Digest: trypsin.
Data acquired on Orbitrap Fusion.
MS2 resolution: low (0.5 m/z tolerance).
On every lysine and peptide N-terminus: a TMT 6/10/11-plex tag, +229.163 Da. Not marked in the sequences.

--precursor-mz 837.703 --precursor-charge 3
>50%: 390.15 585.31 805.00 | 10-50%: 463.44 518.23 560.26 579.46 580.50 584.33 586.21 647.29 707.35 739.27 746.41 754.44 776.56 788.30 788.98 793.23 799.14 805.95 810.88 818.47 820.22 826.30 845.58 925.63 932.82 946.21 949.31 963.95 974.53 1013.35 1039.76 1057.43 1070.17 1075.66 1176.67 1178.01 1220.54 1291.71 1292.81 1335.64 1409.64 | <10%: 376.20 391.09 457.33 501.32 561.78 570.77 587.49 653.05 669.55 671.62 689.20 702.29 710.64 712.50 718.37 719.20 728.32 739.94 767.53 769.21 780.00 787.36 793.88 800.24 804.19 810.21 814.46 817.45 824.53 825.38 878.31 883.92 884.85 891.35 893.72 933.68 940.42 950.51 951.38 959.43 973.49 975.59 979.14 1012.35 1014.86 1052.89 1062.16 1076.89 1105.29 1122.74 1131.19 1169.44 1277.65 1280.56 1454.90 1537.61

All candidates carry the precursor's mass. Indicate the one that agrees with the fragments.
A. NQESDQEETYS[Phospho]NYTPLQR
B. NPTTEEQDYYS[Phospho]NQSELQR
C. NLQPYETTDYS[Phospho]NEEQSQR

C.

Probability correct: 99%
Peak assignments: y3 (390.15) | y3 13C (391.09) | b2 (457.33) | y4-17 (501.32) | y4 (518.23) | y9-98^2 (561.78) | b3 (585.31) | b3 13C (586.21) | y5 (647.29) | y11^2 or b10-18^2 (719.20) | y12^2 (769.21) | y6 (776.56) | prec-98^3 (805.00) | b5 (845.58) | b13-98^2 (883.92) | b13^2 (932.82) | y8-98 (959.43) | y15^2 (963.95) | b6 (974.53) | b6 13C (975.59) | y16-98^2 (979.14) | y8 (1057.43) | b7 (1075.66) | b16^2 (1105.29) | b8 (1176.67) | y9 (1220.54) | b9 (1291.71) | b9 13C (1292.81) | y10 (1335.64) | b10 (1454.90) | y12 (1537.61)